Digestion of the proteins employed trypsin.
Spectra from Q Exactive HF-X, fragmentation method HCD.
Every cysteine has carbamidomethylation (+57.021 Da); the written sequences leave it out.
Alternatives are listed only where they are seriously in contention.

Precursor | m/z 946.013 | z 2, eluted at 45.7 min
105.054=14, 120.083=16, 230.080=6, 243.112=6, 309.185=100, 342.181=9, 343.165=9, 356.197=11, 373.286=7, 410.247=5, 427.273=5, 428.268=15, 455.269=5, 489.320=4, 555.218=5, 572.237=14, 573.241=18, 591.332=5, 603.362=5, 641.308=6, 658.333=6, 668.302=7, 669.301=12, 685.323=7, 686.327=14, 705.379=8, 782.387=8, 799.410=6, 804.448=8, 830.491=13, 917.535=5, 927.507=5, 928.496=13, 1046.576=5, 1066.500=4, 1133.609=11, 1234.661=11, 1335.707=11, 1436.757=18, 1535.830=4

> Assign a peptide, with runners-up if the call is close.
IGGQVTTTSEIVNYPGVR
Assignment confidence: high

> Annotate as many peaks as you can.
243.112 int(GGQ), 342.181 int(GGQV), 356.197 b4, 427.273 a5, 428.268 y4, 455.269 b5, 591.332 y5, 705.379 y6, 804.448 y7, 917.535 y8, 1046.576 y9, 1133.609 y10, 1234.661 y11, 1335.707 y12, 1436.757 y13, 1535.830 y14

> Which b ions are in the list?
b4 and b5.